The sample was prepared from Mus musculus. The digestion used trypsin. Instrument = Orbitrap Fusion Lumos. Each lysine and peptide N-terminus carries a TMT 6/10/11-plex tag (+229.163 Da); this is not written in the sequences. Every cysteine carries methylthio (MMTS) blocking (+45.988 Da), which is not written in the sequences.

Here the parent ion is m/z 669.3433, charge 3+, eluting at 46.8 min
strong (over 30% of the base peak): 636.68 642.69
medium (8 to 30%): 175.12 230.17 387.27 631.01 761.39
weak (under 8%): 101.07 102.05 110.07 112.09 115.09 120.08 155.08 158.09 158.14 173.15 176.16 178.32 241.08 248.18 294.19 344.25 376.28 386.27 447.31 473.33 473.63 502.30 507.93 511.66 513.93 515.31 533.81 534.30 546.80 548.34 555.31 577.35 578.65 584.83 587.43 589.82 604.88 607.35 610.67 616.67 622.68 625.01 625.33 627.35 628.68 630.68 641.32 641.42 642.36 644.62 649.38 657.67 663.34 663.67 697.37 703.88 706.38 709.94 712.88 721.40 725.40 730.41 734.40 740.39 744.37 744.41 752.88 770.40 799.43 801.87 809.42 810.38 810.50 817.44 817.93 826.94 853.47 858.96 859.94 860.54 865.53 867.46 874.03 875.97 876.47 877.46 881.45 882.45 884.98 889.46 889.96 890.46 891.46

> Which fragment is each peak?
102.05 [immonium E] | 110.07 [immonium H] | 112.09 [immonium R-NH3] | 120.08 [immonium F] | 155.08 [int GP] | 158.09 [y1-NH3] | 175.12 [y1] | 230.17 [intact tag] | 386.27 [b1] | 387.27 [y3] | 502.30 [y4] | 515.31 [b2] | 546.80 [b7-NH3++] | 555.31 [b7++] | 589.82 [b8-H3PO4++] | 636.68 [precursor-H3PO4+++] | 663.34 [precursor-H2O+++] | 663.67 [precursor-NH3+++] | 697.37 [y12-H3PO4++] | 703.88 [b10-H3PO4++] | 730.41 [y6] | 761.39 [b11-H3PO4++] | 799.43 [y7-H3PO4] | 801.87 [b11-NH3++] | 810.38 [b11++] | 817.93 [b12-H3PO4++] | 867.46 [b13-H3PO4++]

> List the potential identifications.
REHGPFRS[+79.9663]VEDLVR
Est. probability: 0.99

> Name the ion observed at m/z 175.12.
What appears at m/z 175.12 is y1, namely the last residue (R), charge 1+.